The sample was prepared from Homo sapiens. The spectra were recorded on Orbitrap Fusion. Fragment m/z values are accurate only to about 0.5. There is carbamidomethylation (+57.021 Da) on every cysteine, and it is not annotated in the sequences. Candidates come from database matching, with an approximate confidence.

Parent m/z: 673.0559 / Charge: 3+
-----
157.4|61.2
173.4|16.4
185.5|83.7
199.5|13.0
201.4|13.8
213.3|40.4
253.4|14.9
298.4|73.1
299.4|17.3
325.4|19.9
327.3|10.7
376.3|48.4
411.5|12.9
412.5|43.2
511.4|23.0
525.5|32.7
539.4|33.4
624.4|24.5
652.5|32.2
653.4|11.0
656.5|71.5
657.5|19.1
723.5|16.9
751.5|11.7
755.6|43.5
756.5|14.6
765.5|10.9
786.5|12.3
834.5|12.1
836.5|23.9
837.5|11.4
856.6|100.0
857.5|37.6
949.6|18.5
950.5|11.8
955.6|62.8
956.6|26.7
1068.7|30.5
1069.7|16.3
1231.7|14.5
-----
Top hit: ALLLPDYYLVTVMLSGIK(+8), 0.99
Modified residues: a heavy SILAC label on K18 | Theoretical neutral mass: 2016.1461 Da | Mass error: -0.1 ppm | Bonds covered: 12 of 17 | Protein: Staphylococcal nuclease domain-containing protein 1 (SND1, Q7KZF4) | Protein positions: 210-227 | Organism: Homo sapiens | Precursor neutral mass: 2016.146 Da | Order not shown by the fragments: A1-L2, P5-Y7, G16-K18
Peak annotations: 157.4 a2; 185.5 b2; 298.4 b3; 325.4 y3; 411.5 b4; 412.5 y4; 525.5 y5; 656.5 y6; 657.5 y6 iso1; 755.6 y7; 756.5 y7 iso1; 786.5 b7; 856.6 y8; 857.5 y8 iso1; 949.6 b8; 950.5 b8 iso1; 955.6 y9; 956.6 y9 iso1; 1068.7 y10; 1069.7 y10 iso1; 1231.7 y11